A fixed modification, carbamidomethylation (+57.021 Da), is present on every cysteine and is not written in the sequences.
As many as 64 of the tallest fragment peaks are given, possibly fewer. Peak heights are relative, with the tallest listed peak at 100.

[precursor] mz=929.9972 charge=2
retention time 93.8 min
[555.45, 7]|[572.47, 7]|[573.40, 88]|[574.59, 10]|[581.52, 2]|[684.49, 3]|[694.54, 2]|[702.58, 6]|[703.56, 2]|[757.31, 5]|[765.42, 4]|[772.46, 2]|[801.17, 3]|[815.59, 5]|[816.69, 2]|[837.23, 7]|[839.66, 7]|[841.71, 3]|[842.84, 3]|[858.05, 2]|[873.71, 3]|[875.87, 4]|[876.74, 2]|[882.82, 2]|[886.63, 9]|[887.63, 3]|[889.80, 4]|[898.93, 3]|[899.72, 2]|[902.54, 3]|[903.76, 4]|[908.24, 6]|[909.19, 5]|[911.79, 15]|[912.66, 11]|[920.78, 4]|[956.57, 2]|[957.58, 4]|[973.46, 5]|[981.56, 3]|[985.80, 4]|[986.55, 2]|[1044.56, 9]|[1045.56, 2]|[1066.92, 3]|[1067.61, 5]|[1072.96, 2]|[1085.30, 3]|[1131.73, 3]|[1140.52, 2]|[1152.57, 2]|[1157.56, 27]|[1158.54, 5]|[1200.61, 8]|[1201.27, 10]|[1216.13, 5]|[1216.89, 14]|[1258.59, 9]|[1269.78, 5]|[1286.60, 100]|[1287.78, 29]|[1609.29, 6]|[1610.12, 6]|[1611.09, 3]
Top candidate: NVFDEAILAALEPPEPK(+6.02) (90%)
Modifications: a heavy SILAC label on K17
Elemental formula: C79[13C]6H133N19O27
Monoisotopic mass: 1857.9820 Da
Intensity explained: 64%
Bonds covered: 5 of 16
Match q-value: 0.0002
Species: Mus musculus
Stretches of unproven order: N1-L8, P13-K17
Explained peaks: 555.45 (y5-H2O); 573.40 (y5); 574.59 (y5 isotope); 684.49 (y6-H2O); 702.58 (y6); 703.56 (y6 isotope); 772.46 (b7-NH3); 815.59 (y7); 816.69 (y7 isotope); 886.63 (y8); 887.63 (y8 isotope); 902.54 (b8); 956.57 (b9-NH3); 957.58 (y9); 973.46 (b9); 1044.56 (b10); 1045.56 (b10 isotope); 1157.56 (b11); 1158.54 (b11 isotope); 1258.59 (a12); 1269.78 (b12-NH3); 1286.60 (b12); 1287.78 (b12 isotope)

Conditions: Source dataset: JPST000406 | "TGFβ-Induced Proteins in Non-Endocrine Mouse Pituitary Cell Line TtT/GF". The sample derives from Mus musculus. Experimental condition: strain: TtT/GF; material: cultured cells; silac mix: vehicle (light) and TGFβ (heavy); fraction: fraction 2. The enzyme used for digestion was trypsin. Spectra were acquired on LTQ Orbitrap. MS2 resolution: low (0.5 m/z tolerance).